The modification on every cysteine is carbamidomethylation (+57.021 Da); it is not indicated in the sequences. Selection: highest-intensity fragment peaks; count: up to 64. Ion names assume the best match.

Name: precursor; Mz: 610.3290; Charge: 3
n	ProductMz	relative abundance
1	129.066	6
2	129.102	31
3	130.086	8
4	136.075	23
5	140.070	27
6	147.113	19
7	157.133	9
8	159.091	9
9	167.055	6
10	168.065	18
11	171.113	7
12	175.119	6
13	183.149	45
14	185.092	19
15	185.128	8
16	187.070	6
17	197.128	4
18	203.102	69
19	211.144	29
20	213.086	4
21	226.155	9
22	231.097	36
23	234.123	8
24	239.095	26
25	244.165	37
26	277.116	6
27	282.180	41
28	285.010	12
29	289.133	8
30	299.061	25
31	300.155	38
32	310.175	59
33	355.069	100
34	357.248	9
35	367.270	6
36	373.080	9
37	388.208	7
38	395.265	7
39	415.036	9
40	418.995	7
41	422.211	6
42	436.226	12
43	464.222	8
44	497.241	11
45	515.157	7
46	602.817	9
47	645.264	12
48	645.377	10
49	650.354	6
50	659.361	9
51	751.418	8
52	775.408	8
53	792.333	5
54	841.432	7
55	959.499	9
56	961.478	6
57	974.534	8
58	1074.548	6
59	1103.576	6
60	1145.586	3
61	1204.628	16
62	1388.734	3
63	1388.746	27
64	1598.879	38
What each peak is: 147.113: y(1) | 244.165: y(2) | 357.248: y(3) | 645.377: y(5) | 974.534: y(8) | 1103.576: y(9) | 1204.628: y(10) | 602.817: y(10)++ | 659.361: y(11)++ | 1388.746: y(12) | 751.418: y(13)++ | 1598.879: y(14) | 231.097: b(2) | 129.102: y(1)-H2O | 130.086: y(1)-NH3 | 226.155: y(2)-H2O | 650.354: y(11)-H2O++ | 213.086: b(2)-H2O | 203.102: a(2) | 300.155: a(3) | 282.180: internal PLA | 395.265: internal PLAL
Peptide: TEPLALTETDICKLPK 99%
Modifications: only the fixed ones
Theoretical neutral mass: 1827.9652 Da
Bonds covered: 11 of 15
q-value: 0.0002
Source protein: Collagen alpha-3(VI) chain (COL6A3, P12111)
Position in protein: 3101-3116
Species: Homo sapiens
Precursor neutral mass: 1827.965 Da
Residues whose order the peaks leave open: T1-E2, T9-I11, C12-K13

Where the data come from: The sample was sourced from Homo sapiens. Recorded for this sample: material: cerebrospinal fluid. For digestion, trypsin was used. What were the spectra measured on? Q Exactive. Fragment m/z values are singly charged equivalents where a charge could be assigned, and as recorded otherwise.